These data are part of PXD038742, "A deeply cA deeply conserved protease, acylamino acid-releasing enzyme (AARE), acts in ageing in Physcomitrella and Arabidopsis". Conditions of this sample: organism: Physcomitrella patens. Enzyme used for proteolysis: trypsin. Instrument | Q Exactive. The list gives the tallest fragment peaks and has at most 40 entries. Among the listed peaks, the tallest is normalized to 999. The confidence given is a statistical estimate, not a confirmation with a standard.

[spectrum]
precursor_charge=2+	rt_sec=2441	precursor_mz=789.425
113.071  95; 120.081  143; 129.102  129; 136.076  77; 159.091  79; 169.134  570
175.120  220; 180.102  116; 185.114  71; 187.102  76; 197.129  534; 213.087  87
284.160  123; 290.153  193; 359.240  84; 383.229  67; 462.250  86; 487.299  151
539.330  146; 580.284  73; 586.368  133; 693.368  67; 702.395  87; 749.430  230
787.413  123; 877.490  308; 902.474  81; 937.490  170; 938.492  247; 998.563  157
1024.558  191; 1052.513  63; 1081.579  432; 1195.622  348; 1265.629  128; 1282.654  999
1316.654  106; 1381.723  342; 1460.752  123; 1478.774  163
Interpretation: VPVSNGFQYVQALR (confidence 0.99)
Mods: none
Formula: C72H112N20O20
Explained intensity: 69%
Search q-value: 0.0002
Observed mass: 1576.835 Da
Order not shown by the fragments: A12-L13
Assigned peaks:
120.081  imm(F)
136.076  imm(Y)
169.134  a2+
175.120  y1+
197.129  b2+
284.160  int PVS
359.240  y3+
383.229  b4+
487.299  y4+
586.368  y5+
749.430  y6+
877.490  y7+
1024.558  y8+
1081.579  y9+
1195.622  y10+
1265.629  y11-NH3+
1282.654  y11+
1381.723  y12+
1478.774  y13+